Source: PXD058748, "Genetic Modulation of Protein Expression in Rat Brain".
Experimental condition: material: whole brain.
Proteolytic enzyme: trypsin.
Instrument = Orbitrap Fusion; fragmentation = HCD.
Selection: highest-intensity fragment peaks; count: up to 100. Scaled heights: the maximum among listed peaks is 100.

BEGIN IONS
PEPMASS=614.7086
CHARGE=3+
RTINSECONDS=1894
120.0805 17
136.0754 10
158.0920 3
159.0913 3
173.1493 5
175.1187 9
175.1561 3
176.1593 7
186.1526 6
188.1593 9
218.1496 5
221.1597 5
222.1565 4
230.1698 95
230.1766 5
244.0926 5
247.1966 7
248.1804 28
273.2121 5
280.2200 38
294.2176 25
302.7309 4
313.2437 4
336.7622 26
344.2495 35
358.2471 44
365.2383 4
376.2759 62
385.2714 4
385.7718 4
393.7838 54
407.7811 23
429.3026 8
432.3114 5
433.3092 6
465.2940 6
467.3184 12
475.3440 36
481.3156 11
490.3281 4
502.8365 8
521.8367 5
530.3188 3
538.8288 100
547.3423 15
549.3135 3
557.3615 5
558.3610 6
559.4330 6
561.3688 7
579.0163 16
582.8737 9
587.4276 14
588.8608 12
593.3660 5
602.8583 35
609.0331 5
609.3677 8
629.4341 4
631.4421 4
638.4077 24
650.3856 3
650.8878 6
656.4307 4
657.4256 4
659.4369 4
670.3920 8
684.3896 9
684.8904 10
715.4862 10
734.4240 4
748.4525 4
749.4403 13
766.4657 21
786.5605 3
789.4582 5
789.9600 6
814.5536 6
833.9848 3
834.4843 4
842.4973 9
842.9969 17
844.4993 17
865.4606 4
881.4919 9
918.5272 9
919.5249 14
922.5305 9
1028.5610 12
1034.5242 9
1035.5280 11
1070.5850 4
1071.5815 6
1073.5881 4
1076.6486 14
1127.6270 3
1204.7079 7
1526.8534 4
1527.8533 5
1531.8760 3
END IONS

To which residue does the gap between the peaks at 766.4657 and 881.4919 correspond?
Gap: 115.0262 | Match: aspartate (D) | Residue mass: 115.0269

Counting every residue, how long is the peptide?
A total of 9 residues.

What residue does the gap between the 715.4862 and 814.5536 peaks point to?
The spacing comes out at 99.0674. That corresponds to valine (V), residue mass 99.0684.

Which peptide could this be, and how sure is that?
[TMT6plex]-K[TMT6plex]QVFDQYVK[TMT6plex]
Assignment confidence: 0.99
Runners-up: none in contention

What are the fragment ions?
120.08 → imm F
136.08 → imm Y
230.17 → cleaved tag
244.09 → int. DQ
294.22 → b_1²⁺
358.25 → b_2²⁺
376.28 → y_1
407.78 → b_3²⁺
475.34 → y_2
481.32 → b_4²⁺
530.32 → b_5-NH3²⁺
538.83 → b_5²⁺
559.43 → a_1
587.43 → b_1
602.86 → b_6²⁺
609.03 → parent-NH3³⁺
609.37 → parent-NH3³⁺ isotope
638.41 → y_3
684.39 → b_7²⁺
684.89 → b_7²⁺ isotope
715.49 → b_2
748.45 → y_4-H2O
749.44 → y_4-NH3
766.47 → y_4
786.56 → a_3
814.55 → b_3
881.49 → y_5
1028.56 → y_6
1076.65 → b_5
1127.63 → y_7
1204.71 → b_6